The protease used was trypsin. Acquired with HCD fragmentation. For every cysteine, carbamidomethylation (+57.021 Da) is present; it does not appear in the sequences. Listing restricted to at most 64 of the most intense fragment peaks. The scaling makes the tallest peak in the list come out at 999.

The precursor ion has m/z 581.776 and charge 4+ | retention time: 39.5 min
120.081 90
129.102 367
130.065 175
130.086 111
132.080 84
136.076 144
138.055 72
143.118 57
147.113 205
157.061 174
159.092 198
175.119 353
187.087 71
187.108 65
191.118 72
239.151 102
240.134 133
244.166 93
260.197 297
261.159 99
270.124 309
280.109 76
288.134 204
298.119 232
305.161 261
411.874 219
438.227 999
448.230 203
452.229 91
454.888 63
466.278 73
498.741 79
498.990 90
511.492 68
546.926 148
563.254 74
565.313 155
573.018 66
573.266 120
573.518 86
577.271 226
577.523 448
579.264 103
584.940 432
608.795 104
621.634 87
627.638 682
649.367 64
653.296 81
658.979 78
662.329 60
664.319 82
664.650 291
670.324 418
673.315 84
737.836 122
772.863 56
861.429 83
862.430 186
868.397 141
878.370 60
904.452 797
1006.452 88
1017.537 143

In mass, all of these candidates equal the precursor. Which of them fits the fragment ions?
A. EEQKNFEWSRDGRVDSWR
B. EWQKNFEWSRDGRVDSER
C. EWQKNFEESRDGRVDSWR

EWQKNFEESRDGRVDSWR, candidate C. Matches among the b and y ions: 6 for A, 6 for B and 11 for C.

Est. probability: 0.99
Fragment ions: 120.08 [F immonium], 159.09 [W immonium], 175.12 [y1], 288.13 [a2], 298.12 [b2-H2O], 411.87 [y10 3+], 438.23 [y7 2+], 448.23 [y3], 454.89 [y11 3+], 546.93 [y13 3+], 563.25 [y4], 577.27 [precursor-H2O 4+], 577.52 [precursor-NH3 4+], 584.94 [y14 3+], 608.80 [y10-NH3 2+], 627.64 [y15 3+], 662.33 [y5], 670.32 [y16 3+], 673.32 [y11-NH3 2+], 737.84 [y12-NH3 2+], 868.40 [y14-NH3 2+]